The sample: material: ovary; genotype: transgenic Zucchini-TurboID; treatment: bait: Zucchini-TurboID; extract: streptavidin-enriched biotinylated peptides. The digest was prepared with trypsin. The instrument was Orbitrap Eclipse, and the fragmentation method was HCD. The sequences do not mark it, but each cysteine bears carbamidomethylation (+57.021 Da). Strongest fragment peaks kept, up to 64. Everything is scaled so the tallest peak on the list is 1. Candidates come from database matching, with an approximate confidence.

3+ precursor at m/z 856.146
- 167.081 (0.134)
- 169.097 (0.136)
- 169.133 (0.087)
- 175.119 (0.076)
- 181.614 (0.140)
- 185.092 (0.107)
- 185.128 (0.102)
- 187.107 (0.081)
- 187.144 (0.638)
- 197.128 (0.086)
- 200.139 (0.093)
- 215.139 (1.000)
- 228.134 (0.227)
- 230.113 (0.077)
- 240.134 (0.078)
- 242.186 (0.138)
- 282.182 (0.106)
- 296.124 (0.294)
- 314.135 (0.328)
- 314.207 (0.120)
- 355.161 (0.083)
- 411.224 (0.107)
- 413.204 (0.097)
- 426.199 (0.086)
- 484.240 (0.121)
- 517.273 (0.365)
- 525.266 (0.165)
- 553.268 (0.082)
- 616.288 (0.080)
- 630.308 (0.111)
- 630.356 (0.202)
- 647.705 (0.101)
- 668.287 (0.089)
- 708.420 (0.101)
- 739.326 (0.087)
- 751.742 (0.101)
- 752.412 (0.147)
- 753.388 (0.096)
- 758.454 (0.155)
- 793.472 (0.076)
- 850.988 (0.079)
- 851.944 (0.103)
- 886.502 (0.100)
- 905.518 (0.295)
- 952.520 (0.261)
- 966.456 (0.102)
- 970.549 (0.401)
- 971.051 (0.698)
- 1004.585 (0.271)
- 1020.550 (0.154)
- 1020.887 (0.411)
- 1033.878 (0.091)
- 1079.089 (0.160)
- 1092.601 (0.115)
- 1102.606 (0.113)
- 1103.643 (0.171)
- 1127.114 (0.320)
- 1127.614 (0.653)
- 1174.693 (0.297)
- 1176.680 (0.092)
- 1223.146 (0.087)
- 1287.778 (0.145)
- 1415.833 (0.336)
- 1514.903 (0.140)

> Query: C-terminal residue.
That is arginine (R).

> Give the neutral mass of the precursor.
M = (m/z − 1.00728) × 3 = 2565.416 Da.

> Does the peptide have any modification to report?
Nope.

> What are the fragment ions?
  215.139 b2
  971.051 y20++ isotope
  1127.614 y23++ isotope
  187.144 a2
  970.549 y20++
  517.273 y5
  1415.833 y14
  314.135 internal-PSE
  1127.114 y23++
  1174.693 y11
  905.518 y8
  296.124 internal-PSE-H2O
  1004.585 y9
  228.134 internal-AVG
  630.356 y6
  525.266 internal-PAADAV
  758.454 y7
  1287.778 y12
  1514.903 y15
  242.186 internal-KL
  169.097 internal-PA
  167.081 internal-PS-H2O
  314.207 b3
  185.092 internal-PS
  185.128 internal-AI
  708.420 y14++
  751.742 y23+++
  886.502 y18++
  413.204 internal-VPSE
  426.199 internal-PAADA
  197.128 b2-H2O
  355.161 internal-PAAD
  850.988 y17++
  240.134 internal-PAA
  175.119 y1
  793.472 y16++

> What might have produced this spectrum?
* TLVPSEPAADAVGAIAVVFKLPSGTR - firm